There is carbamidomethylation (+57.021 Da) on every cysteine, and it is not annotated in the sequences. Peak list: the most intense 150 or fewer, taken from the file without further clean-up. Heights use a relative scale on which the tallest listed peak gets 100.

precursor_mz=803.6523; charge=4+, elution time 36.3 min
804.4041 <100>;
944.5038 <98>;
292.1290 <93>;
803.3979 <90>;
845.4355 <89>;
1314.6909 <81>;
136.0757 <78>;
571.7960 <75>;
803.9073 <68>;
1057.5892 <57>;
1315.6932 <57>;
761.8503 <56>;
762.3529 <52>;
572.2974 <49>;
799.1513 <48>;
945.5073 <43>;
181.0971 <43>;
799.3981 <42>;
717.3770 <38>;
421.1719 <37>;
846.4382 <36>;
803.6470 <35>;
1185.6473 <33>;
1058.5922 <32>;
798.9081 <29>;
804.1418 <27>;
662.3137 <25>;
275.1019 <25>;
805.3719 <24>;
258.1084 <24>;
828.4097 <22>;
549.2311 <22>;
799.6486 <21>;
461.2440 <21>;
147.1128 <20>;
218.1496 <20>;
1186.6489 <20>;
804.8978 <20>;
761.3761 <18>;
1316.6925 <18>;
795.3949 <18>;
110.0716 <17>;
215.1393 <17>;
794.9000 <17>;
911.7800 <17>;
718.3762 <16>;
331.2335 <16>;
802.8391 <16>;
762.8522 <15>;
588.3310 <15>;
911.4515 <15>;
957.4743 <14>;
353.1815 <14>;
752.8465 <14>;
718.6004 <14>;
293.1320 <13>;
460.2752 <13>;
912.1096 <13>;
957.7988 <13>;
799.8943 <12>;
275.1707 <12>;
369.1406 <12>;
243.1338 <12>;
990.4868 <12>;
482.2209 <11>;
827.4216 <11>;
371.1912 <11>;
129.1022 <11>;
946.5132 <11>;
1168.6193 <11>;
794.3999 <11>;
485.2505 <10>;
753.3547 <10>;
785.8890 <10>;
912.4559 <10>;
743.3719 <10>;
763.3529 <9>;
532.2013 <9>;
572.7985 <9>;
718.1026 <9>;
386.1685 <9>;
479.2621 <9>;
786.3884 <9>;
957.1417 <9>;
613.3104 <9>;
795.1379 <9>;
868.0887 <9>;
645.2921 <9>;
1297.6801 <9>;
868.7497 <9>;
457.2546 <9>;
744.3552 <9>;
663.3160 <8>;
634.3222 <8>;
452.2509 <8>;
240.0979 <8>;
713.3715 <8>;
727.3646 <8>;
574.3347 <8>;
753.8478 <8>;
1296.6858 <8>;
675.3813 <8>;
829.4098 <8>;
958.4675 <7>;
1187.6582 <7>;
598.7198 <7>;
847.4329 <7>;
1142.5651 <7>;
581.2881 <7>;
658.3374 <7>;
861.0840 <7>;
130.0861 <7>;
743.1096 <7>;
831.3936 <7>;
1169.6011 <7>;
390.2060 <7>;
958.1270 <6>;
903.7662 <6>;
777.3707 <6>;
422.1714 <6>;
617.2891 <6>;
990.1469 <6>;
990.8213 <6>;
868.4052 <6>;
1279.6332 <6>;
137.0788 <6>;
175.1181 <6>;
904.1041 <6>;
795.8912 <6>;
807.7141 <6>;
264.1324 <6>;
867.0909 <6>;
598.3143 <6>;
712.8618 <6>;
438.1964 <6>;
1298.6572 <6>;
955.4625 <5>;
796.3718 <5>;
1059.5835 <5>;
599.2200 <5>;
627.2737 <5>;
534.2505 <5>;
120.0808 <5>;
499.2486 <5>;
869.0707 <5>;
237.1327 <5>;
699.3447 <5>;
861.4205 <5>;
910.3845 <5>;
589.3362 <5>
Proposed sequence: (+42.01)-KQLASELEYDMKKYQEQLVQEQELAK
Estimated probability: 90%
Modifications: acetylation on the N-terminus | Elemental formula: C141H227N35O48S | Calculated monoisotopic mass: 3210.6118 Da | Mass error: -9.9 ppm | Matched intensity: 49% | Backbone bonds with an ion: 11 of 25 | From protein: Condensin-2 complex subunit D3 (NCAPD3, P42695) | Position in protein: 1246-1271 | Taxon: Homo sapiens | Order not shown by the fragments: K1-Q15
Assigned peaks: {"147.1128": "y(1)", "218.1496": "y(2)", "331.2335": "y(3)", "460.2752": "y(4)", "588.3310": "y(5)", "717.3770": "y(6)", "845.4355": "y(7)", "944.5038": "y(8)", "1057.5892": "y(9)", "1185.6473": "y(10)", "1314.6909": "y(11)", "129.1022": "y(1)-H2O", "130.0861": "y(1)-NH3", "827.4216": "y(7)-H2O", "828.4097": "y(7)-NH3", "1168.6193": "y(10)-NH3", "1296.6858": "y(11)-H2O", "794.3999": "y(13)-H2O²⁺", "794.9000": "b(13)-H2O²⁺", "799.1513": "precursor-H2O⁴⁺", "799.3981": "precursor-NH3⁴⁺", "215.1393": "internal EL-CO", "240.0979": "internal QE-H2O", "243.1338": "internal EL", "258.1084": "internal QE", "264.1324": "internal YQ-CO", "292.1290": "internal YQ", "353.1815": "internal EQL-H2O", "371.1912": "internal EQL", "386.1685": "internal QEQ", "421.1719": "internal YQE", "499.2486": "internal QEQL", "549.2311": "internal YQEQ", "136.0757": "immonium Y", "137.0788": "immonium Y isotope", "293.1320": "internal YQ isotope", "422.1714": "internal YQE isotope", "589.3362": "y(5) isotope", "718.3762": "y(6) isotope", "795.3949": "b(13)-H2O²⁺ isotope", "795.8912": "b(13)-H2O²⁺ 2nd isotope", "799.6486": "precursor-NH3⁴⁺ isotope", "799.8943": "precursor-NH3⁴⁺ 2nd isotope", "829.4098": "y(7)-NH3 isotope", "846.4382": "y(7) isotope", "945.5073": "y(8) isotope", "946.5132": "y(8) 2nd isotope", "1058.5922": "y(9) isotope", "1186.6489": "y(10) isotope", "1187.6582": "y(10) 2nd isotope", "1297.6801": "y(11)-H2O isotope", "1315.6932": "y(11) isotope", "1316.6925": "y(11) 2nd isotope"}

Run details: Sampled organism(s): Homo sapiens. Ions fragmented via HCD.